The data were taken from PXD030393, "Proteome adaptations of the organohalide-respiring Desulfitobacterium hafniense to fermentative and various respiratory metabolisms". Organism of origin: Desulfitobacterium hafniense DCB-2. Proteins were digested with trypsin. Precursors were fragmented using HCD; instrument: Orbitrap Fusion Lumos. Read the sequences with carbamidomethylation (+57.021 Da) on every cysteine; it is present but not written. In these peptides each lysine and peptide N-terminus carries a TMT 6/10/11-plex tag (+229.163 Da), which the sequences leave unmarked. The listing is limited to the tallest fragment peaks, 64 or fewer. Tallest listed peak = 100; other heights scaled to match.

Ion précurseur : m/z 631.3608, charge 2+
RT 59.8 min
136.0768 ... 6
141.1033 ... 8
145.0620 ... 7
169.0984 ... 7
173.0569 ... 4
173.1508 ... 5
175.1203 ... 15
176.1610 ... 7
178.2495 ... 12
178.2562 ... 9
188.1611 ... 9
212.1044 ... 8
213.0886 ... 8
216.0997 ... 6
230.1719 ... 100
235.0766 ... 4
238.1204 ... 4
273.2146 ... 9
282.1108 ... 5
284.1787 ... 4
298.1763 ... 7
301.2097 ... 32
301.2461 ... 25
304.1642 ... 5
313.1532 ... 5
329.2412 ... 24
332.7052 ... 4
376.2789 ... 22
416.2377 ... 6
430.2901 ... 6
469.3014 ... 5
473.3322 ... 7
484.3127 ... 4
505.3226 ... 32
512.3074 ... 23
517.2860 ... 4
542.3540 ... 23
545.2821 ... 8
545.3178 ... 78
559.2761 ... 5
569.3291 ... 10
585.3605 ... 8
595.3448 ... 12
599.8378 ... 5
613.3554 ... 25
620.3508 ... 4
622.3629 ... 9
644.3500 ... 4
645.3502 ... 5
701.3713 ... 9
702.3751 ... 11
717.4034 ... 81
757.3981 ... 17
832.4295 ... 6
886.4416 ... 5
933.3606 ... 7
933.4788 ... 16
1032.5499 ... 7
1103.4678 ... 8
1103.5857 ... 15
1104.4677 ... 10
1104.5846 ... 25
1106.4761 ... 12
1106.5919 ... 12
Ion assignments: 376.2789 [y1 +K] | 505.3226 [y2 +E] | 620.3508 [y3 +D] | 717.4034 [y4 +P] | 832.4295 [y5 +D] | 933.4788 [y6 +T] | 329.2412 [b1 +V] | 430.2901 [b2 +T] | 545.3178 [b3 +D] | 757.3981 [b5 +PD] | 886.4416 [b6 +E] | 301.2461 [a1] | 230.1719 [whole tag]
Call: VTDPDEK
How sure: 0.99
Formula: C49[13C]8H94N10[15N]2O19 | Precursor error: +8.2 ppm | Share of listed intensity explained: 47% | Bond coverage: 6 of 6 | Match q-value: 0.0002